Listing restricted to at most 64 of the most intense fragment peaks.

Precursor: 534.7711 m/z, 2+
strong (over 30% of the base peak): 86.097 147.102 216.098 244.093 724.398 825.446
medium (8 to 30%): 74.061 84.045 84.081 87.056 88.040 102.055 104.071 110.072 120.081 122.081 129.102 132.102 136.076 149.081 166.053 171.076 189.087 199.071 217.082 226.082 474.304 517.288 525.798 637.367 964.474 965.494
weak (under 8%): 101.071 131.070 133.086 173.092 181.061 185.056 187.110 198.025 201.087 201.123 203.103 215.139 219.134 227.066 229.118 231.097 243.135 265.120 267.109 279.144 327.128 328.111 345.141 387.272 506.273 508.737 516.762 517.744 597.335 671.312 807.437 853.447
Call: NETSYSRVL
Assignment confidence: 99%
Precursor mass error: +2.7 ppm
Protein match: DDB1- and CUL4-associated factor 12 (DCAF12, Q5T6F0)
Precursor neutral mass: 1067.528 Da
Order not fixed by the main ion series: N1-E2, R7-V8
Identified fragments:
y7	825.446
y6	724.398
immonium L/I	86.097
b2	244.093
a2	216.098
y5	637.367
y4	474.304
immonium Y	136.076
immonium E	102.055
b2-H2O	226.082
y1	132.102
immonium T	74.061
a1	87.056
internal-TS	189.087
immonium E-H2O	84.045
internal-TS-H2O	171.076
b3	345.141
internal-ET	231.097
internal-ET-CO	203.103
y7-H2O	807.437
b3-NH3	328.111
b2-NH3	227.066
y3	387.272
internal-YSRV	506.273
b3-H2O	327.128

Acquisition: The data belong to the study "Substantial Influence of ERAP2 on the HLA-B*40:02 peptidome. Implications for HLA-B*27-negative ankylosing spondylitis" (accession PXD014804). The sample was obtained from Homo sapiens. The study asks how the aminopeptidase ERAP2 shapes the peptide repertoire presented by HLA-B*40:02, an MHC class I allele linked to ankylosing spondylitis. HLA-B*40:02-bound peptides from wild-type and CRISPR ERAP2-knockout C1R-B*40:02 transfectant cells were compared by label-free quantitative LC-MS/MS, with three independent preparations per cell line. The sample: strain: HMy2.C1R transfected with HLA-B*40:02; material: B lymphoblastoid cells; extract: HLA class I-bound peptides (W6/32 immunoaffinity, acid elution). Peptides analyzed as is, no protease digest. The instrument was Q Exactive, and the fragmentation method was HCD.